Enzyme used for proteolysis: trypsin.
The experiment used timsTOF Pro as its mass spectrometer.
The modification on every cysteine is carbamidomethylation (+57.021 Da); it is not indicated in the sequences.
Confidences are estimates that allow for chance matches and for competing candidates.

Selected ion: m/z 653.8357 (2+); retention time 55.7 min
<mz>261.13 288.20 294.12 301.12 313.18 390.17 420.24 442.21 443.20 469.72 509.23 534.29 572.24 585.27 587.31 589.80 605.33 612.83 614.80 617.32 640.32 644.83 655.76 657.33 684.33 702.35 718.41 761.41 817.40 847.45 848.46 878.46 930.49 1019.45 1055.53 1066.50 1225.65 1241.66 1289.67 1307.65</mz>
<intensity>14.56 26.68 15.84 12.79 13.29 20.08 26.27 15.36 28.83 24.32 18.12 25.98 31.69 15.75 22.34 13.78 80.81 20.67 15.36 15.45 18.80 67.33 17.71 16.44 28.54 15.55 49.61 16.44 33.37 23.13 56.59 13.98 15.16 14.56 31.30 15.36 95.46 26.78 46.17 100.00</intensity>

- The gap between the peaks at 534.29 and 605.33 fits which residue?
  The distance between the peaks is 71.04, which fits the residue mass of alanine (A), 71.04.

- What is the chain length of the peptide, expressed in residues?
  The peptide is 12 residues long.

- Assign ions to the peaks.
  420.24 is y_4, 534.29 is y_5, 605.33 is y_6, 718.41 is y_7, 847.45 is y_8, 589.80 is y_11^2, 313.18 is b_3, 702.35 is b_6, 587.31 is y_6-H2O, 442.21 is b_4-H2O, 443.20 is b_4-NH3, 572.24 is b_5-NH3, 684.33 is b_6-H2O, 644.83 is precursor-H2O^2, 390.17 is int(LM[+15.9949]E)

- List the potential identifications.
  QALM[+15.9949]EIANSVSK, 0.99

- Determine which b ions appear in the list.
  b3 and b6.